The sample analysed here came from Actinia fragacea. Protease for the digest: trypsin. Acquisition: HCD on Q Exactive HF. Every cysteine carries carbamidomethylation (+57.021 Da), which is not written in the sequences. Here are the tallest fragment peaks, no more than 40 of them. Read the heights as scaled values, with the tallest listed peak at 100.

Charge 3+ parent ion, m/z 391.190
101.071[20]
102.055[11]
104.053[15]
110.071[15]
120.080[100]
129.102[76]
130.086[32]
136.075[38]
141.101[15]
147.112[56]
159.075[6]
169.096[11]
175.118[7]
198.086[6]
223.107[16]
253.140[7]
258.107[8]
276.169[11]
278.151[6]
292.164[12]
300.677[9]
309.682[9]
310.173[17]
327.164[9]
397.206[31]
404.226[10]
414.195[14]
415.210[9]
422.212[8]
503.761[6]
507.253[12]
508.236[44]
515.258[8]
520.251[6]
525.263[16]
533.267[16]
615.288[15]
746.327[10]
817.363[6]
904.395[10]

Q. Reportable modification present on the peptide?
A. None to report.

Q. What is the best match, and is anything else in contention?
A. VPASAMAEHMK
Certainty: confident

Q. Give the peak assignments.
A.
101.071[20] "unknown"
102.055[11] "Imm-E"
104.053[15] "Imm-M"
110.071[15] "Imm-H"
120.080[100] "unknown"
129.102[76] "y1-H2O"
130.086[32] "y1-NH3"
136.075[38] "unknown"
141.101[15] "unknown"
147.112[56] "y1"
159.075[6] "unknown"
169.096[11] "unknown"
175.118[7] "unknown"
198.086[6] "unknown"
223.107[16] "unknown"
253.140[7] "unknown"
258.107[8] "unknown"
276.169[11] "unknown"
278.151[6] "y2"
292.164[12] "unknown"
300.677[9] "unknown"
309.682[9] "unknown"
310.173[17] "unknown"
327.164[9] "PASA internal"
397.206[31] "unknown"
404.226[10] "unknown"
414.195[14] "unknown"
415.210[9] "y3"
422.212[8] "unknown"
503.761[6] "unknown"
507.253[12] "unknown"
508.236[44] "unknown"
515.258[8] "unknown"
520.251[6] "unknown"
525.263[16] "unknown"
533.267[16] "unknown"
615.288[15] "y5"
746.327[10] "y6"
817.363[6] "y7"
904.395[10] "y8"
Likely co-fragmented peptide: FKQELQSYK/3 at m/z 390.88, with b2 at 276.169, y2 at 310.173, y3 at 397.206, b3 at 404.226, y4 at 525.263, b4 at 533.267